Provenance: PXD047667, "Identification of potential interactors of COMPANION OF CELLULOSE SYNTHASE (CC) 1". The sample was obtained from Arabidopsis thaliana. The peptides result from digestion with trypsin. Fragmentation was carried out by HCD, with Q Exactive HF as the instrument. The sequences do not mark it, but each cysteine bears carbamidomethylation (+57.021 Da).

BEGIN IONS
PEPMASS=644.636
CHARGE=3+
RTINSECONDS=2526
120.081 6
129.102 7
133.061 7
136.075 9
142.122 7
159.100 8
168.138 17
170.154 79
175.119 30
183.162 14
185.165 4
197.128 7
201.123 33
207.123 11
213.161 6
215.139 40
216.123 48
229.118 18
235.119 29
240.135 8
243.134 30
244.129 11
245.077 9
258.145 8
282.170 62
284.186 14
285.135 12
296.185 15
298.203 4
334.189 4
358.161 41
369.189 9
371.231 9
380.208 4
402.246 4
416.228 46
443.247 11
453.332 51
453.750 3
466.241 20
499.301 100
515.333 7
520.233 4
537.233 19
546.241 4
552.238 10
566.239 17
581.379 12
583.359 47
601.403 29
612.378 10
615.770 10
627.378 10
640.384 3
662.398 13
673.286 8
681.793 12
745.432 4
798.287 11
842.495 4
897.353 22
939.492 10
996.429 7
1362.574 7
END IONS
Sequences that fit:
#1 LEDIVPSSHNCDVPHVN (more likely than not)
Observed mass: 1930.886 Da
Fragment ions: 358.161 (b3), 215.139 (a2), 243.134 (b2), 466.241 (y4), 537.233 (y9-H2O^2+), 681.793 (y12^2+), 369.189 (y3), 673.286 (y12-NH3^2+), 1362.574 (y12), 133.061 (y1), 546.241 (y9^2+)